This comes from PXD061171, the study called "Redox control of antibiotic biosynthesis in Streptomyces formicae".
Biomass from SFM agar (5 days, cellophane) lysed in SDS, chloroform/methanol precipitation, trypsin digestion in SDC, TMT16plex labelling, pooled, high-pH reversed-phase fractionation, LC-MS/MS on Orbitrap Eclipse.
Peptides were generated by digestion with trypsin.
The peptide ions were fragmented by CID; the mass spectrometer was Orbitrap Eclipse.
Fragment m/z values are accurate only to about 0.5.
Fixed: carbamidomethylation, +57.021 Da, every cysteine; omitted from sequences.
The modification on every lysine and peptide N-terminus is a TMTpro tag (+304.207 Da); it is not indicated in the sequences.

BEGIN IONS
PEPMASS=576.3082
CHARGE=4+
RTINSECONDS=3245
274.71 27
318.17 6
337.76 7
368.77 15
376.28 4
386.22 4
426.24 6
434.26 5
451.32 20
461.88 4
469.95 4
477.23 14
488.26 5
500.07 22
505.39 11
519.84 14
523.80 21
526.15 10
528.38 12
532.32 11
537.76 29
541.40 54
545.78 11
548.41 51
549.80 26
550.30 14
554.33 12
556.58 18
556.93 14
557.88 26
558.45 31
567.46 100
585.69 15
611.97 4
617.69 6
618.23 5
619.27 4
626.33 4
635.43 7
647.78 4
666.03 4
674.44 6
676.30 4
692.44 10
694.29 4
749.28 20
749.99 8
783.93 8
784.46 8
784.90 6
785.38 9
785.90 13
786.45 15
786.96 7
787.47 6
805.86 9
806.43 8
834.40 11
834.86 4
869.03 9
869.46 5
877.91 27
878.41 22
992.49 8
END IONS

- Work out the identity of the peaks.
  - y1, 451.32
- y2, 548.41
- y2^2, 274.71
- y3, 635.43
- b2, 505.39
- b4^2, 386.22
- b11^2, 749.28
- b11^3, 500.07
- b12^2, 805.86
- b12^3, 537.76
- b13^2, 834.40
- b13^3, 556.93
- b14^2, 877.91
- y4-H2O, 674.44
- b14-H2O^2, 869.03
- a2, 477.23
- b8^2 or y13^3, 554.33
- y4 or b10^2, 692.44

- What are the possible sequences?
  EAHEAAGHEFNLGSPK
Reliability: high, 99%

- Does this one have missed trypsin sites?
  Zero.

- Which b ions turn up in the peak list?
  b2, b4, b11, b12, b13 and b14.